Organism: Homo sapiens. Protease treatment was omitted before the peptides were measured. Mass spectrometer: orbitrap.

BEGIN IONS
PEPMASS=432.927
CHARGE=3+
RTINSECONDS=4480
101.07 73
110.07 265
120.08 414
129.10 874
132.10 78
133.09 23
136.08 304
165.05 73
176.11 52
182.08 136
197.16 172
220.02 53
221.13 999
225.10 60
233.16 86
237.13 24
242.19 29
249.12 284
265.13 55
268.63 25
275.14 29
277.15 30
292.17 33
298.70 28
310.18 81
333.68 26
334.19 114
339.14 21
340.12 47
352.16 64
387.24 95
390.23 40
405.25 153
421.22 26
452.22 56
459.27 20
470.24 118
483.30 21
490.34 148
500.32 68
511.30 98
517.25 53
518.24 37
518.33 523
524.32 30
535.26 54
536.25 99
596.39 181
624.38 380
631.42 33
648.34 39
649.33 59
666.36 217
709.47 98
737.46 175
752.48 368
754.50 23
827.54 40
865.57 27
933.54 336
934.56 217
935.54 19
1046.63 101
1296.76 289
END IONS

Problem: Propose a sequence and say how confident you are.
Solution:
- KYLILPVHSNI (0.99)

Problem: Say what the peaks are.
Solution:
* 132.10 = y1 +I
* 470.24 = y4 +HSN
* 666.36 = y6 +PV
* 333.68 = y6^2+
* 292.17 = b2 +KY
* 405.25 = b3 +L
* 518.33 = b4 +I
* 631.42 = b5 +L
* 827.54 = b7 +PV
* 452.22 = y4-H2O
* 648.34 = y6-H2O
* 649.33 = y6-NH3
* 275.14 = b2-NH3
* 387.24 = b3-H2O
* 500.32 = b4-H2O
* 490.34 = a4
* 1296.76 = precursor
* 334.19 = PVH internal
* 339.14 = HSN internal
* 421.22 = PVHS internal
* 535.26 = PVHSN internal
* 110.07 = H immonium
* 136.08 = Y immonium